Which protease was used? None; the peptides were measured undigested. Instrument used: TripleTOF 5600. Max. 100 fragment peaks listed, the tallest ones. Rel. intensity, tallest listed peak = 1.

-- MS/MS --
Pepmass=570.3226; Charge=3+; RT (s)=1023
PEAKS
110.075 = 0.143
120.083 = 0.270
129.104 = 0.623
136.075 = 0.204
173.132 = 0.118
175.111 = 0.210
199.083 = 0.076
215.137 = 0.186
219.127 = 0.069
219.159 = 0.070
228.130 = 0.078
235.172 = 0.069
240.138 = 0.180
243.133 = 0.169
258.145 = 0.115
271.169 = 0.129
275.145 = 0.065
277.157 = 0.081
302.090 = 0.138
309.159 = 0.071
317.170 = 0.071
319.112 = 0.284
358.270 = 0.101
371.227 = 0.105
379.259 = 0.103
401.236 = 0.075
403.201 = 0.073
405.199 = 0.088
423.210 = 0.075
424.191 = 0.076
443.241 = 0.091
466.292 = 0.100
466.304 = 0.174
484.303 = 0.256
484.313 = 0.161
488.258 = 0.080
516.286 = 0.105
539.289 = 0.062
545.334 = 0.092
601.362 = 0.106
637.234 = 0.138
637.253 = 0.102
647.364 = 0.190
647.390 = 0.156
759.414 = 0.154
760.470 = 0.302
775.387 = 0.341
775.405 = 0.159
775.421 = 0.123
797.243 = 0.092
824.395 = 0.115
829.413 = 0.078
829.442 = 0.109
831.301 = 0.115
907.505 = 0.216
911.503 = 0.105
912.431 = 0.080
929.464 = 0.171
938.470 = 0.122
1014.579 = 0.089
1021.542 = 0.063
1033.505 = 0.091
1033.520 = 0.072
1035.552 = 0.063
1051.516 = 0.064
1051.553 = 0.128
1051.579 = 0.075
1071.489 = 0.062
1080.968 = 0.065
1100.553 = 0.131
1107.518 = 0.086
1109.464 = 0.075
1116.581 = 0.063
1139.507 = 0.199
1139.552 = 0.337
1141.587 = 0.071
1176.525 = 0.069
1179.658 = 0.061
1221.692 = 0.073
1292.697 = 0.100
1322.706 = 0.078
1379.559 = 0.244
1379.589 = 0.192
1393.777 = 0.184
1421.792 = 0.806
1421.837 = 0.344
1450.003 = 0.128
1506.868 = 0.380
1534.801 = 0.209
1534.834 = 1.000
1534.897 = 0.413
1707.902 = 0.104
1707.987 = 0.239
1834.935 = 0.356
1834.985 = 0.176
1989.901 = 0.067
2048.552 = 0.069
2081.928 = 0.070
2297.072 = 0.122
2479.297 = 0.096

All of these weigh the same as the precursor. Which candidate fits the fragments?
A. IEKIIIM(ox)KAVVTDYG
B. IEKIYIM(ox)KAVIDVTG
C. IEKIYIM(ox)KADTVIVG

C
Matched fragment ions of the b and y series: 3 for A, 6 for B and 10 for C.

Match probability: 99%
Fragment matches: 136.075 -> Y immonium | 175.111 -> y2 | 215.137 -> a2 | 243.133 -> b2 | 371.227 -> b3 | 424.191 -> int. YIM(ox) | 466.304 -> b4-H2O | 484.313 -> b4 | 647.364 -> b5 | 759.414 -> b13-NH3(2+) | 760.470 -> b6 | 907.505 -> b7 | 1322.706 -> b11 | 1393.777 -> a12 | 1421.792 -> b12 | 1506.868 -> a13 | 1534.834 -> b13